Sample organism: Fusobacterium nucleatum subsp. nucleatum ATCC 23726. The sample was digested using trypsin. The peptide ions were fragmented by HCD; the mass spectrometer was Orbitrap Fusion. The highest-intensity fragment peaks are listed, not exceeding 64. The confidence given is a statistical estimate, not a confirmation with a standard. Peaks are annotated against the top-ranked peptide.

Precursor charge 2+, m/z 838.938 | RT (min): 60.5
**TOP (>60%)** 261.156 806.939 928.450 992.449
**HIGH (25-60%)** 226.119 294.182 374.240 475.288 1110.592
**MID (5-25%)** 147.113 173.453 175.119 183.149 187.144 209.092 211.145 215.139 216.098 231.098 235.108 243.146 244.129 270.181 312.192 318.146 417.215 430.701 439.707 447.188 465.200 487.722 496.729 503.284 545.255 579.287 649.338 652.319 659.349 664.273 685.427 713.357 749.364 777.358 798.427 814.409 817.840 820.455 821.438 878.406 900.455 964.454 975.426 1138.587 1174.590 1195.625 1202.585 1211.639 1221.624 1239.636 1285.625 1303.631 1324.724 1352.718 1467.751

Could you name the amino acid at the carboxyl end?
K, that is, lysine.

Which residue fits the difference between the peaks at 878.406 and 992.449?
The difference is 114.043, which corresponds to asparagine (N), residue mass 114.043.

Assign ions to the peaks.
y1 +K 147.113 | y2 +N 261.156 | y3 +L 374.240 | y4 +T 475.288 | y6 +PI 685.427 | b6 664.273 | b7 +I 777.358 | b8 +T 878.406 | b8(2+) 439.707 | b9 +N 992.449 | b9(2+) 496.729 | b10(2+) +P 545.255 | b11 +I 1202.585 | b12 +T 1303.631 | b12(2+) 652.319 | y2-H2O 243.146 | y2-NH3 244.129 | b7-CH4SO 713.357 | b8-CH4SO 814.409 | b8-H2O(2+) 430.701 | b9-CH4SO 928.450 | b9-NH3 975.426 | b9-H2O(2+) 487.722 | b11-CH4SO 1138.587 | b12-CH4SO 1239.636 | b12-H2O 1285.625 | b13-CH4SO 1352.718 | a7 749.364 | a9 964.454 | a11 1174.590 | p-CH4SO(2+) 806.939 | int PI-CO 183.149 | int IT-CO 187.144 | int PI 211.145 | int IT 215.139 | int TN 216.098 | int PIT-H2O 294.182 | int PIT 312.192

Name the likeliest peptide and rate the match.
RSESGM[+15.9949]ITNPITLNK (prob. 99%)